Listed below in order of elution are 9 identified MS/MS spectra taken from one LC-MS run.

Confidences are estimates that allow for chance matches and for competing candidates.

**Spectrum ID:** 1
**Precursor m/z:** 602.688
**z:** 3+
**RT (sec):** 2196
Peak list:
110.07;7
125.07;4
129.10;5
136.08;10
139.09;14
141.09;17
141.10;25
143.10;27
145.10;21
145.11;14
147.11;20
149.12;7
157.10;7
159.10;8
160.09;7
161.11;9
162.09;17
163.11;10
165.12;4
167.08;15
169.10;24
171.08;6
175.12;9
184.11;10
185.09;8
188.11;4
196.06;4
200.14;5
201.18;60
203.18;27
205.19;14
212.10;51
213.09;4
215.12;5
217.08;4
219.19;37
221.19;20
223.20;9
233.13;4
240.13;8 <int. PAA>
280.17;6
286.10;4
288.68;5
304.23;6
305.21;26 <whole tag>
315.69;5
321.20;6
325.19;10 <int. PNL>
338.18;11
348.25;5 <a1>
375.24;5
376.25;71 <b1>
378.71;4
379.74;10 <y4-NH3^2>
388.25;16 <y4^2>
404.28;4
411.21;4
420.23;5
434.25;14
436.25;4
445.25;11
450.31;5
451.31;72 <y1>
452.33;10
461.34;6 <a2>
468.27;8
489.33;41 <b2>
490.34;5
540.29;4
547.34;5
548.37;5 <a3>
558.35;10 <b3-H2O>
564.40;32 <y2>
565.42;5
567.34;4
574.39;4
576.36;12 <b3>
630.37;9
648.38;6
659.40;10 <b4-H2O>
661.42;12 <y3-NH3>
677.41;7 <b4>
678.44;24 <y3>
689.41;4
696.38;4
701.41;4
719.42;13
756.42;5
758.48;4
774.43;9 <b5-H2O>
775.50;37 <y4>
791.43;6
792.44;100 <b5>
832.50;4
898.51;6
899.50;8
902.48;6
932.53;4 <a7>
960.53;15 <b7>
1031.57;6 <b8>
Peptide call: [iTRAQ8plex]-ALSTDPAAPNLK[iTRAQ8plex] (99%)
Elemental formula: C66[13C]14H136N20[15N]2O24

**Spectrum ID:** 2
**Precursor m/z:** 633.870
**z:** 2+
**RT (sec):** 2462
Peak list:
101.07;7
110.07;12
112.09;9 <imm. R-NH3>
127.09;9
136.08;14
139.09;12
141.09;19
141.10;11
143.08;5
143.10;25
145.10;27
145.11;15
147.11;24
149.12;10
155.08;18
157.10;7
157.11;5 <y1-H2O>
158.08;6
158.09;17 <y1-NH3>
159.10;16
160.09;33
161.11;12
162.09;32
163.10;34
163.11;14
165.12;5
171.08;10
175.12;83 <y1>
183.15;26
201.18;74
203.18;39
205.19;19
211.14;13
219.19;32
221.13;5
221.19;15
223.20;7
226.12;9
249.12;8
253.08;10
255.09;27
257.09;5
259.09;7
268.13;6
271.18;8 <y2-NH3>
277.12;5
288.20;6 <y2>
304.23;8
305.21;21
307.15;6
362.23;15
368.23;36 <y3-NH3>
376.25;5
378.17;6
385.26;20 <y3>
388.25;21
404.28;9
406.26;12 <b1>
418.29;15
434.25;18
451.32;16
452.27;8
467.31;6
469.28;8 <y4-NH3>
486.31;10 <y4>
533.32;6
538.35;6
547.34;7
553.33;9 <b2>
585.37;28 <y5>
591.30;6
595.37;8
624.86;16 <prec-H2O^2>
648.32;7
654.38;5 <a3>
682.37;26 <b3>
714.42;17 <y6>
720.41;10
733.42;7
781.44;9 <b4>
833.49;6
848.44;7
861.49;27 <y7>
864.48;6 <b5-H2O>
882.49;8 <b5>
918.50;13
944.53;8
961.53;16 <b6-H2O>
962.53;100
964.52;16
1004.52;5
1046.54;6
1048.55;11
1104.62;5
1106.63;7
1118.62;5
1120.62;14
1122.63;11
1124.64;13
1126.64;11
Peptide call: [iTRAQ8plex]-TFEVTPIR (99%)
Elemental formula: C51[13C]7H95N14[15N]O16

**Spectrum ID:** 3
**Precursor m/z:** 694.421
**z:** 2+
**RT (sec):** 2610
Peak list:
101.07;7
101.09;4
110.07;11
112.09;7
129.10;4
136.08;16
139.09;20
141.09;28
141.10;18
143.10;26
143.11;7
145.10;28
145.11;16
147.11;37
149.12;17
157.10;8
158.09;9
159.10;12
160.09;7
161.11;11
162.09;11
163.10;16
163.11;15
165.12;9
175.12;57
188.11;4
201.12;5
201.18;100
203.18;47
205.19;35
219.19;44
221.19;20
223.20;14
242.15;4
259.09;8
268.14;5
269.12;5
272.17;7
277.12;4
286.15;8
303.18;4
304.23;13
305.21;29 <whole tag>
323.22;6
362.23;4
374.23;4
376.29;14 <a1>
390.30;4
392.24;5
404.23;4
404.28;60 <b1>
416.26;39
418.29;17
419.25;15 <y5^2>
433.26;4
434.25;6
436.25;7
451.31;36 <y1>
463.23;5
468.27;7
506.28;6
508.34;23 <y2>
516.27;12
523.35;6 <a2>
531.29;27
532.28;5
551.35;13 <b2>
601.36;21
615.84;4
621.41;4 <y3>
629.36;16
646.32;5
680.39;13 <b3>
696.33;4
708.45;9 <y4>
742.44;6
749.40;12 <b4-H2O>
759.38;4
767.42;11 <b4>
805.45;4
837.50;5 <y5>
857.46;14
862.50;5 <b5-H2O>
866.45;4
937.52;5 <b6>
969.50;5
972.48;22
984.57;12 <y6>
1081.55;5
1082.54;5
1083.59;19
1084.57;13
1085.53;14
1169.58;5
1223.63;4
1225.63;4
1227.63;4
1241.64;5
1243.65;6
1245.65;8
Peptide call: [iTRAQ8plex]-VFESIGK[iTRAQ8plex] (99%)
Elemental formula: C50[13C]14H106N14[15N]2O17

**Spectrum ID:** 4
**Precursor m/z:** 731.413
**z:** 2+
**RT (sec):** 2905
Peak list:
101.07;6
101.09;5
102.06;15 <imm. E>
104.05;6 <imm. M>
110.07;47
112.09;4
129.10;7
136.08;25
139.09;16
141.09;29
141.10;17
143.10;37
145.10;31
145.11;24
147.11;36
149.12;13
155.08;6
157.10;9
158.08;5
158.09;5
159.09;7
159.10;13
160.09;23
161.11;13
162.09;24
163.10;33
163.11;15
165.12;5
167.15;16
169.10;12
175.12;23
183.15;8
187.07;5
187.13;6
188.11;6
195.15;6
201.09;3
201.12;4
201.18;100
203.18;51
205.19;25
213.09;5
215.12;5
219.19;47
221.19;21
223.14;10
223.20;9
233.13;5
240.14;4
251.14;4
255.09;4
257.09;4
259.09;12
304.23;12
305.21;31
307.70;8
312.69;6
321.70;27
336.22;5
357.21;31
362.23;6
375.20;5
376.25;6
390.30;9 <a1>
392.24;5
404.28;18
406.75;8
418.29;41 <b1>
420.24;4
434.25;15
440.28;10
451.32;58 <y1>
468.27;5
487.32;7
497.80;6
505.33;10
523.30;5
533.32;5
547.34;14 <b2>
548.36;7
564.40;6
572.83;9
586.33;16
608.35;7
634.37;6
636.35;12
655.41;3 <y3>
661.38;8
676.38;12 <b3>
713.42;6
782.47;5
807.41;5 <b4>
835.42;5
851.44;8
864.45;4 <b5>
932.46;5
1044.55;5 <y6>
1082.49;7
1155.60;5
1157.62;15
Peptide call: [iTRAQ8plex]-LEEMGFK[iTRAQ8plex] (90%)
Elemental formula: C52[13C]14H108N14[15N]2O18S

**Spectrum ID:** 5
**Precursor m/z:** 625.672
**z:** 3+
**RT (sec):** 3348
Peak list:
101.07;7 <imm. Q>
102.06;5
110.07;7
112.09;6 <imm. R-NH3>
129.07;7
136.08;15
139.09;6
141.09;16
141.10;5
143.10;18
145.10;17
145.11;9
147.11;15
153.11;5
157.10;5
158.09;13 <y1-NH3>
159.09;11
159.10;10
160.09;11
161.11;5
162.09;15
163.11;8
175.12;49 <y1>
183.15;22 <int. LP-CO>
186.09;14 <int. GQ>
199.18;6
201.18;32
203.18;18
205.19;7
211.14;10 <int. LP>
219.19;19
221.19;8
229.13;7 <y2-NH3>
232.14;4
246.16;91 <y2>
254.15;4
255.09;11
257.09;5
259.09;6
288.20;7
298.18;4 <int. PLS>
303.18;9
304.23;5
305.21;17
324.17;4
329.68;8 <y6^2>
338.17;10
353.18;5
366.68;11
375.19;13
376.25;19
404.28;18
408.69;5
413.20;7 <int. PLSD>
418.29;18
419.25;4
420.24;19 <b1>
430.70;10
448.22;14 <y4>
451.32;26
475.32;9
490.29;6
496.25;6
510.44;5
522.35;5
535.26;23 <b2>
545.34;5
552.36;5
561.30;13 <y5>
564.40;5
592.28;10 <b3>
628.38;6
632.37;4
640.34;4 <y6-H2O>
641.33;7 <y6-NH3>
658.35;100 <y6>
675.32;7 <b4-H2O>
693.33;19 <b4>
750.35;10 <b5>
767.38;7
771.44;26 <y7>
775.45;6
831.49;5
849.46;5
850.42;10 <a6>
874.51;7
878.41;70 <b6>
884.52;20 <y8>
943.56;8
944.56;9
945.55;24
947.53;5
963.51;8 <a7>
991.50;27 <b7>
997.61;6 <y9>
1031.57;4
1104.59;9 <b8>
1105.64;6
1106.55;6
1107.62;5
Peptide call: [iTRAQ8plex]-DDGTGQLLLPLSDAR (99%)
Elemental formula: C73[13C]7H135N22[15N]O28

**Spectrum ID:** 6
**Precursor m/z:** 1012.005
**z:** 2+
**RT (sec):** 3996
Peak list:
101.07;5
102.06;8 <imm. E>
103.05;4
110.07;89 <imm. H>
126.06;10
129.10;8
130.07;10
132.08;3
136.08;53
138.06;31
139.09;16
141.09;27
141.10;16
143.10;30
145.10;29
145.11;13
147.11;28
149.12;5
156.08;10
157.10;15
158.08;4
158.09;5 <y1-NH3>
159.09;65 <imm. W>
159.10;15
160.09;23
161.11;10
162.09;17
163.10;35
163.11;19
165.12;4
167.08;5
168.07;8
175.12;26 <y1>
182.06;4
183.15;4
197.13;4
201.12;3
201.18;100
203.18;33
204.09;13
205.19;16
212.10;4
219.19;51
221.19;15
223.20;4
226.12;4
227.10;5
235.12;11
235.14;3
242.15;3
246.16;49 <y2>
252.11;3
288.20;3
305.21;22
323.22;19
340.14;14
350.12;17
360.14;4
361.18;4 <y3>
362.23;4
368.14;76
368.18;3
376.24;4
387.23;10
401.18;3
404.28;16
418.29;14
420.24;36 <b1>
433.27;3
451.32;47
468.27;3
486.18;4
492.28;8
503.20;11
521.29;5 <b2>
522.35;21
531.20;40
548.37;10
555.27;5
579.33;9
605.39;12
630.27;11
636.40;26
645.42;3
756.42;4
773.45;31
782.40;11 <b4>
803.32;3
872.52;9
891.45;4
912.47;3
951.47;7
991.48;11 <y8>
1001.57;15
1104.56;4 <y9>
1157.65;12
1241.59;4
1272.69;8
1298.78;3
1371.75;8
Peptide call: [iTRAQ8plex]-DTFNHLTTWLEDAR (98%)
Elemental formula: C83[13C]7H135N24[15N]O28

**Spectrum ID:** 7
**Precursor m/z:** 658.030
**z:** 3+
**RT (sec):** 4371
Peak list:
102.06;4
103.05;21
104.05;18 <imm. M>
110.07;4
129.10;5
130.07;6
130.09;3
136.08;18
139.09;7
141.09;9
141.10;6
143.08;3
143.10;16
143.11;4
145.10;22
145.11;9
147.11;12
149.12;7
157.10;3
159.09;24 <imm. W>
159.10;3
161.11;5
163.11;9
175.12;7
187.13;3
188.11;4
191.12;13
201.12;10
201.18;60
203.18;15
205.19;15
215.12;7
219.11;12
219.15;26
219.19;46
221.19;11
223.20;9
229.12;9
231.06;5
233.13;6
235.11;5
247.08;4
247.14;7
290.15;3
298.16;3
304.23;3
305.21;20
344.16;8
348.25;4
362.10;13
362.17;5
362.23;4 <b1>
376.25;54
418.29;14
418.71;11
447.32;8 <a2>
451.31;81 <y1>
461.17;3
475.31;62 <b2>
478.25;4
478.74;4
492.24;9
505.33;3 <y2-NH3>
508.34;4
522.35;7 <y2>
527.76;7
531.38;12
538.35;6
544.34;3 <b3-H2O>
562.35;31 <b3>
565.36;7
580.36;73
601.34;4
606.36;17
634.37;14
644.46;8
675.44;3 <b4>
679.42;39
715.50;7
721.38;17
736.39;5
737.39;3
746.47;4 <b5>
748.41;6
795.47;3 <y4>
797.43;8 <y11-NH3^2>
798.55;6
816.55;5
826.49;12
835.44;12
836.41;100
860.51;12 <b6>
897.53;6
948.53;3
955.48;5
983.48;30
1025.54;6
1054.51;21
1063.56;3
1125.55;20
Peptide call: [iTRAQ8plex]-GISLANWMC[Carbamidomethyl]LAK[iTRAQ8plex] (90%)
Elemental formula: C74[13C]14H146N22[15N]2O22S2
Likely also present: [iTRAQ8plex]-SLEYLDLSFNQIAR, 3+, precursor 658.36. Ions: y1 175.12, y5 601.34, b3 634.37, y6 748.41, y7 835.44, y8 948.53, b6 1025.54

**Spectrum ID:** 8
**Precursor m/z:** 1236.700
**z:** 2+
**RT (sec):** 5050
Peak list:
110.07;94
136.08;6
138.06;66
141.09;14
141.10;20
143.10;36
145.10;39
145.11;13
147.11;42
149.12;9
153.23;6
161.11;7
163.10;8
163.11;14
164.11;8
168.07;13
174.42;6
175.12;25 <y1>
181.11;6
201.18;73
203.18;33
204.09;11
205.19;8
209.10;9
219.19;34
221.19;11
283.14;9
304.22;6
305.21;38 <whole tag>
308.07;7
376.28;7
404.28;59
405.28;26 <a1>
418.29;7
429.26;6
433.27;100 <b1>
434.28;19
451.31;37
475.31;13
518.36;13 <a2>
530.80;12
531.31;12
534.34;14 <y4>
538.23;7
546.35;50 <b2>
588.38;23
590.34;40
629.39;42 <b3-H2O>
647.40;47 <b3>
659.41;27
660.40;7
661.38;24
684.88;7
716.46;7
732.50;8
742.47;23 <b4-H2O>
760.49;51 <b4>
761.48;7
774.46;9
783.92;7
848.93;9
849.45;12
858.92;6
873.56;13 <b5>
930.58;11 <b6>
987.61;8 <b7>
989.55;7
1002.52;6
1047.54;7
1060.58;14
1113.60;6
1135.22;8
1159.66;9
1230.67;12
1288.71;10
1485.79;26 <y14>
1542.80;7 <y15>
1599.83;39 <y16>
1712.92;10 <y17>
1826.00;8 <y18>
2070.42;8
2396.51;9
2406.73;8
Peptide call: [iTRAQ8plex]-QLTLLGGPTPNTGAALEFVLR (90%)
Elemental formula: C105[13C]7H186N29[15N]O32

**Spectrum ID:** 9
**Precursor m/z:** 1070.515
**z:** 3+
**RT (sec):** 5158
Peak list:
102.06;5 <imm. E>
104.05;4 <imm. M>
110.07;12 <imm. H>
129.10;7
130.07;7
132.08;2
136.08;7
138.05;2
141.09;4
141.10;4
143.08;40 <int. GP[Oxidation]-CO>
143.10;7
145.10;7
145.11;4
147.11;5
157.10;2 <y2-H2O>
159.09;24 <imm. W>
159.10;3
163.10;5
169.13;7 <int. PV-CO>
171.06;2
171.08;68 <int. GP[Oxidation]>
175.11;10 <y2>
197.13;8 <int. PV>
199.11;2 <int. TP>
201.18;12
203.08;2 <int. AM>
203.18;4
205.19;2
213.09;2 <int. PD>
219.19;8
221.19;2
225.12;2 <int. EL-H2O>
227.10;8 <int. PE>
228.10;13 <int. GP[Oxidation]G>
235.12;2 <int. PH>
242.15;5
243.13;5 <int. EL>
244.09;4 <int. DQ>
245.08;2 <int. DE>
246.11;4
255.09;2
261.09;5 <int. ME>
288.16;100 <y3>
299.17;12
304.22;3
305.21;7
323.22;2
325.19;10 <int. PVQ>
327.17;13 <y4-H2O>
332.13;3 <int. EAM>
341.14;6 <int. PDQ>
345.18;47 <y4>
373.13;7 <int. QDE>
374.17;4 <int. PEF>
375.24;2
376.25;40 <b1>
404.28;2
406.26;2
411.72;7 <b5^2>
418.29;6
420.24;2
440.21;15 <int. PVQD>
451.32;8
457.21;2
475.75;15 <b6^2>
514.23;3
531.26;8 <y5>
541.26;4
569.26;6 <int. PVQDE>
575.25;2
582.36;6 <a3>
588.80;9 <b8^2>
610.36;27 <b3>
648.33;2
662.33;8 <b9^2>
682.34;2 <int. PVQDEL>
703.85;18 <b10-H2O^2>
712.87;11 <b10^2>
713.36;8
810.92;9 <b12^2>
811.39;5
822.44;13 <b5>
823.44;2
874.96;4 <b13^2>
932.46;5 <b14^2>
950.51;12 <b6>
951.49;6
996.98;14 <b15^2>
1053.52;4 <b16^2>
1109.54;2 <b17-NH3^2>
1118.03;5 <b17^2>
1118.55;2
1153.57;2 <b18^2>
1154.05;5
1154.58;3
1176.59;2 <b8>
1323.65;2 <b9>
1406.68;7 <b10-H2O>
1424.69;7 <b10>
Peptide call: [iTRAQ8plex]-APHPDQPEFTPVQDELEAMELWGP[Oxidation]GV (99%)
Elemental formula: C137[13C]7H213N34[15N]O46S

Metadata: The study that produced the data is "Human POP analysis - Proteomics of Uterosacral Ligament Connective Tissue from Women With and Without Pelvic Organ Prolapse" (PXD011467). Species sampled: Homo sapiens. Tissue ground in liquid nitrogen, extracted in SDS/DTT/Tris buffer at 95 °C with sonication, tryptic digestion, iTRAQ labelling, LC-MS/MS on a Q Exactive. The sample: material: uterosacral ligament connective tissue. Proteins were subjected to digestion with trypsin. The measurements were made on Q Exactive.